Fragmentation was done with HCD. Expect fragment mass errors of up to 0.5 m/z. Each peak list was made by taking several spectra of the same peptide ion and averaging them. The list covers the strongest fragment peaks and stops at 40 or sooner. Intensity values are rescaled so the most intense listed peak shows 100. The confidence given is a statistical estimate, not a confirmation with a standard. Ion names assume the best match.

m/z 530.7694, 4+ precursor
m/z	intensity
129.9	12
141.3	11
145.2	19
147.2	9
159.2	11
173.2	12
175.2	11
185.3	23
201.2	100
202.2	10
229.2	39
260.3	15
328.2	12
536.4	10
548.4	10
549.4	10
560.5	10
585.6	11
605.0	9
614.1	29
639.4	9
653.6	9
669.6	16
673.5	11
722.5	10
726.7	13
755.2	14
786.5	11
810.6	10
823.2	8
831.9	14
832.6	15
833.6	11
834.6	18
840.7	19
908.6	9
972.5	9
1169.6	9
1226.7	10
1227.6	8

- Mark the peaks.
  147.2 y1 | 260.3 y2 | 536.4 y4 | 673.5 y5 | 810.6 y6 | 1169.6 y9 | 585.6 y9^2+ | 1226.7 y10 | 614.1 y10^2+ | 726.7 y12^2+ | 755.2 y13^2+ | 840.7 y15^2+ | 229.2 b2 | 328.2 b3 | 908.6 y7-NH3 | 605.0 y10-H2O^2+ | 201.2 a2 | 1227.6 y10 13C

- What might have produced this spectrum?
  DLVIGNGPQGPFDHHFELK, high

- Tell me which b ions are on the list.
  b2 and b3.

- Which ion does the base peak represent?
  For m/z 201.2, the assignment is a2: the first 2 residues (DL), charge 1+, minus CO.

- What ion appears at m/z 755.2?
  Identity of m/z 755.2: y13^2+ - the last 13 residues (GPQGPFDHHFELK), charge 2+.